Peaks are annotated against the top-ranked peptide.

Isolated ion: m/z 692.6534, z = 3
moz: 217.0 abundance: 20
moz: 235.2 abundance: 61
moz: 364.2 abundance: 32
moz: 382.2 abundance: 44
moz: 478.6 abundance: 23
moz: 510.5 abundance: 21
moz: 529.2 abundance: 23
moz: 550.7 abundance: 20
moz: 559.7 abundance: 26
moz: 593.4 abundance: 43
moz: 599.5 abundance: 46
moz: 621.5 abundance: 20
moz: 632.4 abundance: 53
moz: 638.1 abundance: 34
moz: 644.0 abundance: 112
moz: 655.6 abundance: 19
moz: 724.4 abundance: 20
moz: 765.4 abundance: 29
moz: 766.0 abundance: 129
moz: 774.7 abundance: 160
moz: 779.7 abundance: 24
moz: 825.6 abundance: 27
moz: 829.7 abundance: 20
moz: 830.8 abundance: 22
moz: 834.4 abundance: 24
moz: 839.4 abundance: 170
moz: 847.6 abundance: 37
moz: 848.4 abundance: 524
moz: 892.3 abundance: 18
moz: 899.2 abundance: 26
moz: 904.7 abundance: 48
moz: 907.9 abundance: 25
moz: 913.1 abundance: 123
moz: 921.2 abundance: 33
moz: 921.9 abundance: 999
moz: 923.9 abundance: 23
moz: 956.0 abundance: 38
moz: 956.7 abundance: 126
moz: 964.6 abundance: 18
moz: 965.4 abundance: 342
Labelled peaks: {"235.2": "y2 +SE", "382.2": "y3 +F", "529.2": "y4 +F", "834.4": "y7 +FGT", "774.7": "b14(2+)", "921.9": "b16(2+) +FF", "965.4": "b17(2+) +S", "644.0": "b17(3+)", "364.2": "y3-H2O", "825.6": "b7-H2O", "956.7": "b8 or b17-NH3(2+)"}
Match: VHKNNSYLNDGFGTFFSE - 90%
Mass error: -0.0 ppm; Backbone bonds with an ion: 5 of 17; Protein's organism: Schizosaccharomyces pombe; Neutral mass: 2074.938 Da; Order taken from the database: V1-G11, F12-T14

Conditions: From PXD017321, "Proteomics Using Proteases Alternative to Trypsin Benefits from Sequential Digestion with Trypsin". This sample is of Schizosaccharomyces pombe OY26 origin. Which instrument and fragmentation? LTQ Orbitrap Elite and CID. Expect fragment mass errors of up to 0.5 m/z.